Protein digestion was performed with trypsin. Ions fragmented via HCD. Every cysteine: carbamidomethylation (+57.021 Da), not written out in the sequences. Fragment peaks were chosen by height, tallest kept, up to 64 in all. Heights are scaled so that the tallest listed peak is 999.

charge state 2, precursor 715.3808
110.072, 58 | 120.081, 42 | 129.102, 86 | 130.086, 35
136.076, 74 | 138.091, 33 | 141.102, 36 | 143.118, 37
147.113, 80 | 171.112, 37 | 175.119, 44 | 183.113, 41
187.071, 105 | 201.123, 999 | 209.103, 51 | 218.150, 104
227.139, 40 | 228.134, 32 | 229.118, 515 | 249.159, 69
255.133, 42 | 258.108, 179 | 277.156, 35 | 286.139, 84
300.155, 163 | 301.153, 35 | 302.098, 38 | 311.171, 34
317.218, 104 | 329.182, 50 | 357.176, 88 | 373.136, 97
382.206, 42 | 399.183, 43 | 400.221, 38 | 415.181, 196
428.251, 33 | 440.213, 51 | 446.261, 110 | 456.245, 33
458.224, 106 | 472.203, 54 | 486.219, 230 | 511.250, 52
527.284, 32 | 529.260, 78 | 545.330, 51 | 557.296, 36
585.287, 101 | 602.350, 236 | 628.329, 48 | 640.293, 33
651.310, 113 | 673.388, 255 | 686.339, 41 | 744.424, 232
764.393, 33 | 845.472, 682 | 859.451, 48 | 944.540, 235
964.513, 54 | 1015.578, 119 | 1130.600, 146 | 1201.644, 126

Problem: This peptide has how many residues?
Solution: 15 residues long.

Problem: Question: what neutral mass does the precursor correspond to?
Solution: The m/z less the proton mass (1.00728), all multiplied by 2, is 1428.747 Da.

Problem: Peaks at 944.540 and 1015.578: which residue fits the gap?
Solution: For a gap of 71.038, the match is alanine (A), with residue mass 71.037.

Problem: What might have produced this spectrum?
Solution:
#1 DIADAVTAAGVEVAK: confident, 99%

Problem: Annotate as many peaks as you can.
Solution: 129.102 [y1-18] | 130.086 [y1-17] | 143.118 [internal AV-28] | 147.113 [y1] | 171.112 [internal AV] | 187.071 [internal AD] | 201.123 [a2] | 218.150 [y2] | 228.134 [internal AGV] | 229.118 [b2] | 258.108 [internal ADA] | 286.139 [internal DAV] | 300.155 [b3] | 301.153 [internal TAAG] | 317.218 [y3] | 357.176 [internal ADAV] | 415.181 [b4] | 428.251 [y4-18] | 446.261 [y4] | 458.224 [a5] | 486.219 [b5] | 545.330 [y5] | 557.296 [y12-17^2] | 585.287 [b6] | 602.350 [y6] | 673.388 [y7] | 686.339 [b7] | 744.424 [y8] | 845.472 [y9] | 944.540 [y10] | 1015.578 [y11] | 1130.600 [y12] | 1201.644 [y13]

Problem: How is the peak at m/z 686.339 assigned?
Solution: m/z 686.339 is identified as b7, representing the first 7 residues (DIADAVT), charge 1+.

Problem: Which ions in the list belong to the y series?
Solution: y1, y2, y3, y4, y5, y6, y7, y8, y9, y10, y11, y12 and y13.

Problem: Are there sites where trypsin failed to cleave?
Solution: None were missed.